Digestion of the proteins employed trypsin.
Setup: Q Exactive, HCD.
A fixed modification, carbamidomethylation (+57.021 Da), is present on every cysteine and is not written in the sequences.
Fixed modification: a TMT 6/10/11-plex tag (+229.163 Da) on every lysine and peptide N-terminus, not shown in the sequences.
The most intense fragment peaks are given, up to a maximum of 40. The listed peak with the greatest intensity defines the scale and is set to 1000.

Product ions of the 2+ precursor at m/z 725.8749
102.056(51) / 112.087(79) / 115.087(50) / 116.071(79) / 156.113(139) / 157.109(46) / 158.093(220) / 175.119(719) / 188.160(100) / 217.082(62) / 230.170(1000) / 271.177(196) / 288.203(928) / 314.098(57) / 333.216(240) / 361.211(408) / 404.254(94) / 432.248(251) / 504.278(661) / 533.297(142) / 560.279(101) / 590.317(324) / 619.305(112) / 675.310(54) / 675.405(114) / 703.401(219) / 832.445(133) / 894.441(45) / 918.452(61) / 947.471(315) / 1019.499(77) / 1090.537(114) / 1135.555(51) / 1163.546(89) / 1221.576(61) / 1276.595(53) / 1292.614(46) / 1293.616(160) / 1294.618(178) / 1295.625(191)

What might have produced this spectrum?
MATGIEDSELR (high, 99%)

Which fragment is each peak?
immonium E: 102.056
immonium R-NH3: 112.087
y1-H2O: 157.109
y1-NH3: 158.093
y1: 175.119
SE internal: 217.082
cleaved tag: 230.170
y2-NH3: 271.177
y2: 288.203
a1: 333.216
b1: 361.211
a2: 404.254
b2: 432.248
y4: 504.278
b3: 533.297
b4: 590.317
y5: 619.305
a5: 675.405
b5: 703.401
b6: 832.445
y8: 918.452
b7: 947.471
y9: 1019.499
y10: 1090.537
a9: 1135.555
b9: 1163.546

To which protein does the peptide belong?
Cullin-4A (Cul4a, Q3TCH7), residues 615 to 625.

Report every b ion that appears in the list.
b1, b2, b3, b4, b5, b6, b7 and b9.

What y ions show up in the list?
y1, y2, y4, y5, y8, y9 and y10.

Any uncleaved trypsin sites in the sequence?
None were missed.